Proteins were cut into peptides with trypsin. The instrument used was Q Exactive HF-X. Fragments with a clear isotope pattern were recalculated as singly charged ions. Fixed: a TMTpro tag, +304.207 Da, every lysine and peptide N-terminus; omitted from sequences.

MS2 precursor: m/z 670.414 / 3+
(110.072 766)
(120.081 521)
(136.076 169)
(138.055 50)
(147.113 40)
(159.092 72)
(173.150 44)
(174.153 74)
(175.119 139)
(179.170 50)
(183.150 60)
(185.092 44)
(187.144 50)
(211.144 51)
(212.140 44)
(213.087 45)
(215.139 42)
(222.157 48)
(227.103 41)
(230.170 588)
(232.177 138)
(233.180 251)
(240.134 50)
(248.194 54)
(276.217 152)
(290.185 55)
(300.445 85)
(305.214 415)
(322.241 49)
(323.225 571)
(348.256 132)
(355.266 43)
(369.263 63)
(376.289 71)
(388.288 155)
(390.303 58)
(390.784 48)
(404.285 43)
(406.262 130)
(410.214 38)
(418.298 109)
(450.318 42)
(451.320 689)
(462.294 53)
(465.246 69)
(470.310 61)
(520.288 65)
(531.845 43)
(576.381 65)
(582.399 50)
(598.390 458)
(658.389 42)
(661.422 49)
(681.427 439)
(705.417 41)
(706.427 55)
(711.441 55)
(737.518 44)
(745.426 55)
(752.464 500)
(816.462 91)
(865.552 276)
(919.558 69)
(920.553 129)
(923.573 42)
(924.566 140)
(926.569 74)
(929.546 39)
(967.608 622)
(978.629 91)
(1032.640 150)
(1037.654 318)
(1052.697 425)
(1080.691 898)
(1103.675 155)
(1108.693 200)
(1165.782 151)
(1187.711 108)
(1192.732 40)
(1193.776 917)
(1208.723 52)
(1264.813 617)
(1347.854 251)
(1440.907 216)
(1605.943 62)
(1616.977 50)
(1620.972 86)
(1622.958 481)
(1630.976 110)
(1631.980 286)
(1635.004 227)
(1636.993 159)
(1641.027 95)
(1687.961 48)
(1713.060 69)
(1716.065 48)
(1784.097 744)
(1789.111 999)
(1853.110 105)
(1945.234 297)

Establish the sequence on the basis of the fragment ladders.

The precursor m/z of 670.414 at charge 3+ translates to a neutral mass of 2008.220 Da.

Starting from water plus a proton (19.018), the y series reads from the C-terminus:
y1 451.320: +432.302 = K(+304.21)
y2 598.390: +147.070 = F
y3 745.426: +147.036 = M(+15.99)
y4 816.462: +71.036 = A
y5 929.546: +113.084 = L/I
From the final y ion to the full peptide (MH+): 1079.68 = residues not identified by this step

In the b series, reading runs from the N-terminus and begins at a proton (1.007):
b1 737.518: +736.511 = K(+304.21) with the terminal +304.21
b3 967.608: +230.090 = a gap that fits E + T, or M + V (order open)
b4 1080.691: +113.083 = L/I
b5 1193.776: +113.085 = L/I
b6 1264.813: +71.037 = A
Beyond the last b ion, up to the whole peptide (MH+, less water): 726.40 = residues not identified by this step

These steps get as far as K{230.090}LLAM[Oxidation]FK, leaving the gaps open. Any L could be I.

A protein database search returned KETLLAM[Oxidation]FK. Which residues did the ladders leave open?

230.090 Da is ET, whose residues add up to 230.090.
The whole peptide comes to 2008.221 Da, against 2008.220 measured.

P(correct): 0.99
Peak annotations: 451.32: y1 | 598.39: y2 | 745.43: y3 | 816.46: y4 | 929.55: y5 | 737.52: b1 | 369.26: b1++ | 967.61: b3 | 1080.69: b4 | 1193.78: b5 | 1264.81: b6 | 706.43: b7++ | 681.43: y3-CH4SO | 752.46: y4-CH4SO | 865.55: y5-CH4SO | 978.63: y6-CH4SO | 1208.72: y8-CH4SO | 531.85: b4-H2O++ | 1347.85: b7-CH4SO | 1052.70: a4 | 1165.78: a5 | 120.08: imm F | 305.21: cleaved tag